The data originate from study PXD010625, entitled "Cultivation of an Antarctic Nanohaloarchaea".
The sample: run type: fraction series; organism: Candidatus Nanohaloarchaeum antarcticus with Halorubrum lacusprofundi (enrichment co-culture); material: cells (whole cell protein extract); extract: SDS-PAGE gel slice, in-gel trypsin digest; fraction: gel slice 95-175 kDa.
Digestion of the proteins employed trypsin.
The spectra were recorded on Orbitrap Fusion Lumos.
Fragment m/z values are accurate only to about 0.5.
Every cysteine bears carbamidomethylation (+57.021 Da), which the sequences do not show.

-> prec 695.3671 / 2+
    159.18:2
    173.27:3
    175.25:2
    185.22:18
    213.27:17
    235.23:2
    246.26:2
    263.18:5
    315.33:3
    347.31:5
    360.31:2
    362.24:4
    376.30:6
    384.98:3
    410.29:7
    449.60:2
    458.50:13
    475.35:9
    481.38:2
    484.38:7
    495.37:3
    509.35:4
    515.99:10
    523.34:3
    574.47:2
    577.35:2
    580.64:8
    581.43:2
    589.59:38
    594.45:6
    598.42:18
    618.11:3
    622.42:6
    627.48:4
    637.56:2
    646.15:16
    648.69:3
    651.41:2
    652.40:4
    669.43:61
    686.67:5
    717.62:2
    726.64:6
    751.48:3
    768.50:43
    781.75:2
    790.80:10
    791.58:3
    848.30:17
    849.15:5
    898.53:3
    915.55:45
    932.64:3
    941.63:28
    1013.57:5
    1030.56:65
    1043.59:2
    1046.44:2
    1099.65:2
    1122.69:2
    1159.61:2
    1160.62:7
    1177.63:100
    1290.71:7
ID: VLFDFVANHTAR (almost certain)
Calculated mass: 1388.7201 Da
Error: -0.3 ppm
Explained intensity: 76%
Backbone bonds with an ion: 11 of 11
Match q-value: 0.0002
Measured neutral mass: 1388.720 Da
Order not fixed by the main ion series: none
Assigned peaks: 175.25 y1+ | 185.22 a2+ | 213.27 b2+ | 246.26 y2+ | 347.31 y3+ | 360.31 b3+ | 384.98 y7++ | 458.50 y8++ | 475.35 b4+ | 484.38 y4+ | 515.99 y9++ | 589.59 y10++ | 594.45 a5+ | 598.42 y5+ | 622.42 b5+ | 646.15 y11++ | 651.41 y6-H2O+ | 652.40 y6-NH3+ | 669.43 y6+ | 751.48 y7-NH3+ | 768.50 y7+ | 898.53 y8-NH3+ | 915.55 y8+ | 1013.57 y9-NH3+ | 1030.56 y9+ | 1043.59 b9+ | 1159.61 y10-H2O+ | 1160.62 y10-NH3+ | 1177.63 y10+ | 1290.71 y11+